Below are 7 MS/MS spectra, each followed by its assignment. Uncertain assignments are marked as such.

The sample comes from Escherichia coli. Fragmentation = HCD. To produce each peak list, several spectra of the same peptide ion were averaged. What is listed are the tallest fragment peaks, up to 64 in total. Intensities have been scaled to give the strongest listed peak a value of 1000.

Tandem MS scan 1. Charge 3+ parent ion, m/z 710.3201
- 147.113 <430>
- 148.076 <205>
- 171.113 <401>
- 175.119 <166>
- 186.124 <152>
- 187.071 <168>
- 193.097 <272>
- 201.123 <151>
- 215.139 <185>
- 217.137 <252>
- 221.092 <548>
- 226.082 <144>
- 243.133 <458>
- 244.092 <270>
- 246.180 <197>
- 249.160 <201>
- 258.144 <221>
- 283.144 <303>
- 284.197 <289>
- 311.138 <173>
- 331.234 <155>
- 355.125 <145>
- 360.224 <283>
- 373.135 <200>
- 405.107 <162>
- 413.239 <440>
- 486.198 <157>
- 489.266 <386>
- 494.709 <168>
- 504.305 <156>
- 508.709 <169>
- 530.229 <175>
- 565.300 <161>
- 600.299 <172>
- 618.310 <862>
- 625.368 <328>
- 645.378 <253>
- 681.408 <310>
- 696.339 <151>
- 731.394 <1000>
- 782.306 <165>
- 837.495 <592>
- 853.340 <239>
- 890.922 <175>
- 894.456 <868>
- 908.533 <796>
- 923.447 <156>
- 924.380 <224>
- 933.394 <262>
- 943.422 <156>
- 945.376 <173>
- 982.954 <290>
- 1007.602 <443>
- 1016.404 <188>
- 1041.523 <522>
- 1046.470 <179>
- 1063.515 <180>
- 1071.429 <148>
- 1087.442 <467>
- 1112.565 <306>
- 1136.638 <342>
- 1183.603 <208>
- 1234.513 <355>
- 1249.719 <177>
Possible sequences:
  YGEN[+0.9840]SHQ[+0.9840]QAAFYIEENVK | toss-up, 50%
  YGEN[+0.9840]SHQQ[+0.9840]AAFYIEENVK | toss-up, 45%
Too few site-determining ions to place the modification firmly.
Fragment annotation (best match): 147.113 y1 +K, 246.180 y2 +V, 360.224 y3 +N, 489.266 y4 +E, 618.310 y5 +E, 731.394 y6 +I, 894.456 y7 +Y, 1041.523 y8 +F, 1112.565 y9 +A, 1183.603 y10 +A, 221.092 b2 +YG, 600.299 y5-H2O, 193.097 a2, 355.125 int(EEN-H2O), 373.135 int(EEN)

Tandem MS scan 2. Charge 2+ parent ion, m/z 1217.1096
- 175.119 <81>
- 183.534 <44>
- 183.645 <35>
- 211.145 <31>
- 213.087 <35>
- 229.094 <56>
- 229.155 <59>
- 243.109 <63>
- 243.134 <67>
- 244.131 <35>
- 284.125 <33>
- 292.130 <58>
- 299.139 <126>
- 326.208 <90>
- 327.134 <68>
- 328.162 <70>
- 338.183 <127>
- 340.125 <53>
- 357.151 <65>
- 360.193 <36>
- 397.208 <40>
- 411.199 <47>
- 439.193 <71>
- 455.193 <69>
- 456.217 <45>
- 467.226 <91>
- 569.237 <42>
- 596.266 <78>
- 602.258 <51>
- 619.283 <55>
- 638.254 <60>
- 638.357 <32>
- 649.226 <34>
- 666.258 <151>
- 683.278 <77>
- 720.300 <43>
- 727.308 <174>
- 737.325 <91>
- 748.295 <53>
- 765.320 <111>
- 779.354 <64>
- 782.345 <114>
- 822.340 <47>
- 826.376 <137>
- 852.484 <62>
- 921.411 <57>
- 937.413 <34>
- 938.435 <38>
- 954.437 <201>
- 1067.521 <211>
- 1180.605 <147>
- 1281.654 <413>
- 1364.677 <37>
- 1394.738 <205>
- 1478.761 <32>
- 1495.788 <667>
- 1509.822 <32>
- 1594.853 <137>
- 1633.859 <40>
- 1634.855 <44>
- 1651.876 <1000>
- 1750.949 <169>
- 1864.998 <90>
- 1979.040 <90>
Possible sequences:
  YYQNNVGVTITLLQVMEEYR | near certain, 99%
Modified residues: none | Share of listed intensity explained: 81%
Fragment annotation: 175.119 y1 +R, 338.183 y2 +Y, 467.226 y3 +E, 596.266 y4 +E, 727.308 y5 +M, 826.376 y6 +V, 954.437 y7 +Q, 1067.521 y8 +L, 1180.605 y9 +L, 1281.654 y10 +T, 1394.738 y11 +I, 1495.788 y12 +T, 1594.853 y13 +V, 1651.876 y14 +G, 1750.949 y15 +V, 1864.998 y16 +N, 1979.040 y17 +N, 327.134 b2 +YY, 455.193 b3 +Q, 569.237 b4 +N, 683.278 b5 +N, 782.345 b6 +V, 938.435 b8 +GV, 937.413 y7-NH3, 1478.761 y12-NH3, 1633.859 y14-H2O, 1634.855 y14-NH3, 666.258 b5-NH3, 765.320 b6-NH3, 822.340 b7-NH3, 921.411 b8-NH3, 299.139 a2, 229.094 int(NN), 243.109 int(QN), 292.130 int(YQ), 328.162 int(NNV), 357.151 int(QNN), 456.217 int(QNNV)

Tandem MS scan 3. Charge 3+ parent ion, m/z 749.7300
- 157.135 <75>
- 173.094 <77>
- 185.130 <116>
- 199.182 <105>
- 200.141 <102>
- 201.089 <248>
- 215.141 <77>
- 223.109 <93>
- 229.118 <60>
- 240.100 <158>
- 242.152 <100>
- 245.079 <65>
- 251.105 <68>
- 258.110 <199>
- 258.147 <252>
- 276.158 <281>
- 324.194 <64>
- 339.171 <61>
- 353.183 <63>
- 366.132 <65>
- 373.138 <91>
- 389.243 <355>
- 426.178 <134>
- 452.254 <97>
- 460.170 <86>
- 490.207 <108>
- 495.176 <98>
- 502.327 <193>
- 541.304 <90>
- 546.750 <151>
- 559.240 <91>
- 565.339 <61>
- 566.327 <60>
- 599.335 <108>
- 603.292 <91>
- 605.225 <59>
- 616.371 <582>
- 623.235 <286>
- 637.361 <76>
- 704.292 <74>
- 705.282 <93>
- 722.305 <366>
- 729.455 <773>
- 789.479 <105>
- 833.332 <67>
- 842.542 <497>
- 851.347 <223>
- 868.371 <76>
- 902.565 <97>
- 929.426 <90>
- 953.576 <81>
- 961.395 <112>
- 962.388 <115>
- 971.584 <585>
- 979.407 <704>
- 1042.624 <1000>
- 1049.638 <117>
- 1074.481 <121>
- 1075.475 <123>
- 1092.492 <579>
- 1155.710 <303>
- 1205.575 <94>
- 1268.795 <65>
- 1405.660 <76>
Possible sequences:
  YSDEQVEQLLAELLNILEK | near certain, 99%
Modified residues: none | Share of listed intensity explained: 83%
Fragment annotation: 276.158 y2 +EK, 389.243 y3 +L, 502.327 y4 +I, 616.371 y5 +N, 729.455 y6 +L, 842.542 y7 +L, 971.584 y8 +E, 1042.624 y9 +A, 1155.710 y10 +L, 1268.795 y11 +L, 251.105 b2 +YS, 366.132 b3 +D, 495.176 b4 +E, 623.235 b5 +Q, 722.305 b6 +V, 851.347 b7 +E, 979.407 b8 +Q, 1092.492 b9 +L, 1205.575 b10 +L, 1405.660 b12 +AE, 258.147 y2-H2O, 953.576 y8-H2O, 605.225 b5-H2O, 704.292 b6-H2O, 705.282 b6-NH3, 833.332 b7-H2O, 961.395 b8-H2O, 962.388 b8-NH3, 1074.481 b9-H2O, 1075.475 b9-NH3, 223.109 a2, 157.135 int(LA-CO), 173.094 int(AE-CO), 185.130 int(LA), 201.089 int(AE), 229.118 int(VE), 240.100 int(EQ-H2O), 242.152 int(QL), 245.079 int(DE), 258.110 int(EQ), 373.138 int(DEQ), 460.170 int(SDEQ)

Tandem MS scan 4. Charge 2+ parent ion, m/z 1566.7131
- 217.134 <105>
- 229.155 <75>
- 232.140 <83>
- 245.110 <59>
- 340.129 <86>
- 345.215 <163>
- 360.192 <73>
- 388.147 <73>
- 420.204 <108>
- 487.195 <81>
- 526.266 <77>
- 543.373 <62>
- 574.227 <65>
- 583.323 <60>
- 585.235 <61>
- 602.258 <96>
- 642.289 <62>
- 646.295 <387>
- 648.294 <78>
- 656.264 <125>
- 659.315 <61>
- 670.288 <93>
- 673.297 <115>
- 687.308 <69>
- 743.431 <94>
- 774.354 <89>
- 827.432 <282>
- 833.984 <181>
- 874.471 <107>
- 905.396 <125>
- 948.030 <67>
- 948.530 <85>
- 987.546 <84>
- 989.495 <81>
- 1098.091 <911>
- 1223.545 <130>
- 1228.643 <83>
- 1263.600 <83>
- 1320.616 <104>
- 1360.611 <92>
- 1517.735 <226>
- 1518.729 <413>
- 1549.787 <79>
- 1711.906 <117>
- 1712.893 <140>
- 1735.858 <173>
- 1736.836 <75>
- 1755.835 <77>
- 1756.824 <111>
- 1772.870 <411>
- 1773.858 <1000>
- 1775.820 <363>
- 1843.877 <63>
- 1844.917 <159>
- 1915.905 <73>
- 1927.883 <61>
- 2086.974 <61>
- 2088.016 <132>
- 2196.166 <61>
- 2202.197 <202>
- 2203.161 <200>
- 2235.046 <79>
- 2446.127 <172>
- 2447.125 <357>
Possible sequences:
  WTGNDIPDFGN[+0.9840]AAPGTPTGPFIMQPEGMGR | likely, 80%
  WTGNDIPDFGNAAPGTPTGPFIMQ[+0.9840]PEGMGR | long shot, 10%
Too few site-determining ions to place the modification firmly.
Fragment annotation (best match): 232.140 y2 +GR, 420.204 y4 +GM, 646.295 y6 +PE, 774.354 y7 +Q, 905.396 y8 +M, 1517.735 y14, 1772.870 y17 +PGT, 1843.877 y18 +A, 2086.974 y21 +GN[+0.9840]A, 2446.127 y24 +PDF, 1223.545 y24++, 574.227 b5, 687.308 b6 +I, 1360.611 b13, 1755.835 y17-NH3, 670.288 b6-NH3, 659.315 a6, 388.147 int(TGND), 1518.729 y14 13C, 1756.824 y17-NH3 13C, 2447.125 y24 13C

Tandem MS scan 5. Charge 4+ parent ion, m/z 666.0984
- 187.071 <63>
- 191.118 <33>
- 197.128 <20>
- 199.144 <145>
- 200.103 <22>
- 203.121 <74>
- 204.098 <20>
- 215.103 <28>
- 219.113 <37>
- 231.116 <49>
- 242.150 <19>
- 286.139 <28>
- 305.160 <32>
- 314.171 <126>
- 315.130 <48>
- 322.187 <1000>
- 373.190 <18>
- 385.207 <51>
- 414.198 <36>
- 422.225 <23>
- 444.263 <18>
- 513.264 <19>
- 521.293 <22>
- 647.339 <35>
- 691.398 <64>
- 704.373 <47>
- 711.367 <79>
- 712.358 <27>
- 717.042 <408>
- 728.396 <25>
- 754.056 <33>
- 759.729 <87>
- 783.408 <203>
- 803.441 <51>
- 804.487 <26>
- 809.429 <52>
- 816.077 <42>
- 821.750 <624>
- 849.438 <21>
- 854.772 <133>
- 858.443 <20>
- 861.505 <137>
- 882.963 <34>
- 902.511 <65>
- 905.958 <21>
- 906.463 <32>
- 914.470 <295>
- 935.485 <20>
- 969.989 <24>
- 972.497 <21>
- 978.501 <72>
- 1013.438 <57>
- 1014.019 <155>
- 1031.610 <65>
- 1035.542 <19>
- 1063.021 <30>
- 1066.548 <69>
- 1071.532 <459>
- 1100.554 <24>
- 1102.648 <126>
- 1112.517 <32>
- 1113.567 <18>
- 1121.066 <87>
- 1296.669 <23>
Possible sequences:
  VVDAQPMRFPVQYVNRPNLDFR | near certain, 99%
Modified residues: none | Share of listed intensity explained: 59%
Fragment annotation: 322.187 y2 +FR, 219.113 y3++ +D, 647.339 y10++, 711.367 y11++ +Q, 809.429 y13++ +PV, 882.963 y14++ +F, 717.042 y17+++ +PMR, 759.729 y18+++ +Q, 783.408 y19+++ +A, 821.750 y20+++ +D, 854.772 y21+++ +V, 199.144 b2 +VV, 314.171 b3 +D, 385.207 b4 +A, 513.264 b5 +Q, 305.160 y2-NH3, 1066.548 y17-NH3++, 187.071 int(DA), 197.128 int(PV), 200.103 int(AQ), 215.103 int(VD), 286.139 int(VDA), 315.130 int(DAQ), 414.198 int(VDAQ), 728.396 int(PMRFPV)

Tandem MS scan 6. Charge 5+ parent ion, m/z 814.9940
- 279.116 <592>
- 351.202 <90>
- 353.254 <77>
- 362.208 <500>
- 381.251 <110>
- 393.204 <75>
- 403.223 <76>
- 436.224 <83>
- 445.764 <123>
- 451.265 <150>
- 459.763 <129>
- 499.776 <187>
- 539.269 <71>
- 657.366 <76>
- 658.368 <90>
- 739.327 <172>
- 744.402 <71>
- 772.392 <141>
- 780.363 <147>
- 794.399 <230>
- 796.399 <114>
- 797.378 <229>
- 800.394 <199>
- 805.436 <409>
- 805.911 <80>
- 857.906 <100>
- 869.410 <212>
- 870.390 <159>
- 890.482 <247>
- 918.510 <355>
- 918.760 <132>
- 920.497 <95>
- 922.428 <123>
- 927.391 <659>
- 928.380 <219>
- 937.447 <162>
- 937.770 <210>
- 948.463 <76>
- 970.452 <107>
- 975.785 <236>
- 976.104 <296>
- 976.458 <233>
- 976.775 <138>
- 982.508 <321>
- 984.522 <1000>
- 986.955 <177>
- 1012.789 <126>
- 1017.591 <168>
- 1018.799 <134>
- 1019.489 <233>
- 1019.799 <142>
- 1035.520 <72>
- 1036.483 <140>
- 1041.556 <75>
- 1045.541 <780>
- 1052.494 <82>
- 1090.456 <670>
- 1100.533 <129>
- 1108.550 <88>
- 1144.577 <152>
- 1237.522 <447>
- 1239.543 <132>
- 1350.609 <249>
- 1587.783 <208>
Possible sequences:
  YQRPLFIVEN[+0.9840]GFGAYDKVEEDGSINDDYRIDYLR | near certain, 99%
Modified residues: deamidation on N10 | Share of listed intensity explained: 28%
Fragment annotation: 451.265 y3 +YLR, 499.776 y7++, 800.394 y13++, 857.906 y14++ +D, 922.428 y15++ +E, 986.955 y16++ +E, 1036.483 y17++ +V, 1100.533 y18++ +K, 869.410 y22+++, 937.447 y24+++ +GF, 975.785 y25+++ +N[+0.9840], 1018.799 y26+++ +E, 658.368 b5, 805.436 b6 +F, 403.223 b6++, 918.510 b7 +I, 459.763 b7++, 1017.591 b8 +V, 948.463 b25+++, 937.770 y24+++ 13C, 976.104 y25+++ 13C

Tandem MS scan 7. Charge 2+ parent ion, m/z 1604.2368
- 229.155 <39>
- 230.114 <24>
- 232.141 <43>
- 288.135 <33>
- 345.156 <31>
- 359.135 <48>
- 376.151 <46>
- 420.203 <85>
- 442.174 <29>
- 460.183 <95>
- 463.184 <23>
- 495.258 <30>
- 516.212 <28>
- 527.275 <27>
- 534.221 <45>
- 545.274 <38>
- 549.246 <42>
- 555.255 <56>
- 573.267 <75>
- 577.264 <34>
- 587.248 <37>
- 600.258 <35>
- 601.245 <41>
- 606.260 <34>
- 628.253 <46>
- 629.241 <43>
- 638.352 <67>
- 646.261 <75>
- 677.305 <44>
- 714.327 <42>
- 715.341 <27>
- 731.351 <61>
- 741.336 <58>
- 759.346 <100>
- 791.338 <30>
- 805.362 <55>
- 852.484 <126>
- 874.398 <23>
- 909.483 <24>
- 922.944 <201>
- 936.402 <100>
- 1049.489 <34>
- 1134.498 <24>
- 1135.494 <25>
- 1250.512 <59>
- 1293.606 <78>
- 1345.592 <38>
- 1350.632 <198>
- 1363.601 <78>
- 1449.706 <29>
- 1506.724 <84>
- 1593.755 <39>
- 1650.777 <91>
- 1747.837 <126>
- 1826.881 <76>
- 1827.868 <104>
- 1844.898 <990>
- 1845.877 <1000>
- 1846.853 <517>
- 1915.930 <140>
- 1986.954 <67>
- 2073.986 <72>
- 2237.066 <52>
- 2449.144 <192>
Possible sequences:
  WTGWDIPDYSAAPPGSGVGPFIMQQEGMGR | near certain, 98%
Modified residues: none | Share of listed intensity explained: 85%
Fragment annotation: 232.141 y2 +GR, 420.203 y4 +GM, 549.246 y5 +E, 677.305 y6 +Q, 805.362 y7 +Q, 936.402 y8 +M, 1049.489 y9 +I, 1293.606 y11 +PF, 1350.632 y12 +G, 1449.706 y13 +V, 1506.724 y14 +G, 1593.755 y15 +S, 1650.777 y16 +G, 1747.837 y17 +P, 1844.898 y18 +P, 922.944 y18++, 1915.930 y19 +A, 1986.954 y20 +A, 2073.986 y21 +S, 2237.066 y22 +Y, 2449.144 y24 +PD, 288.135 b2 +WT, 345.156 b3 +G, 646.261 b5 +WD, 759.346 b6 +I, 1134.498 b9 +PDY, 1363.601 b12 +SAA, 1826.881 y18-H2O, 1827.868 y18-NH3, 628.253 b5-H2O, 741.336 b6-H2O, 1345.592 b12-H2O, 731.351 a6, 230.114 int(SAA), 359.135 int(GWD), 376.151 int(PDY), 460.183 int(TGWD), 463.184 int(PDYS), 495.258 int(PPGSGV), 534.221 int(PDYSA), 1135.494 b9 13C, 1845.877 y18 13C, 1846.853 y18 13C2